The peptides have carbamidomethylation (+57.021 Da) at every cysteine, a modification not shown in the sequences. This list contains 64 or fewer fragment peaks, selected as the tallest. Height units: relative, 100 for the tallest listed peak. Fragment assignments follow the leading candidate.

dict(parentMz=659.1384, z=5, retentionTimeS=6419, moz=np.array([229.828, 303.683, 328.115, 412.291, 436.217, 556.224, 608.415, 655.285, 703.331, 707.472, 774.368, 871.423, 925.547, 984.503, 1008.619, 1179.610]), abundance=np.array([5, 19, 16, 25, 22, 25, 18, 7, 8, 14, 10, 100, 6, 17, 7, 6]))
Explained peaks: {"y6": 703.331, "y7 +A": 774.368, "y8 +P": 871.423, "y8++": 436.217, "y9 +I": 984.503, "b4": 412.291, "b6 +PV": 608.415, "b7 +V": 707.472, "b9 +AM(+15.99)": 925.547, "y11-NH3": 1179.610, "internal PDDID": 556.224, "internal PDDIDV": 655.285}
Peptide matches: {"KLGIPVVAM(+15.99)VDTNADPDDIDVIIPANDDAIR": "90%"}
Modifications: oxidation on M9; Elemental formula: C142H235N37O50S; Calculated monoisotopic mass: 3290.6704 Da; Precursor error: -4.5 ppm; Intensity explained: 85%; Bonds covered: 8 of 30; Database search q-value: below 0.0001; Protein match: Small ribosomal subunit protein uS2 (rpsB, Q8DS11); Protein's organism: Streptococcus mutans; Neutral mass: 3290.656 Da

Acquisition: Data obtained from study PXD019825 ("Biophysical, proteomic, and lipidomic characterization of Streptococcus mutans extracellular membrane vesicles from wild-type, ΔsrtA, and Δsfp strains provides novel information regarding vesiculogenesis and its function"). The sample analysed here came from Streptococcus mutans serotype C. Sample conditions: material: cytoplasmic membrane; medium: Terleckyj defined medium; genotype: wild type. The sample was digested using trypsin. Spectrometer: Q Exactive HF.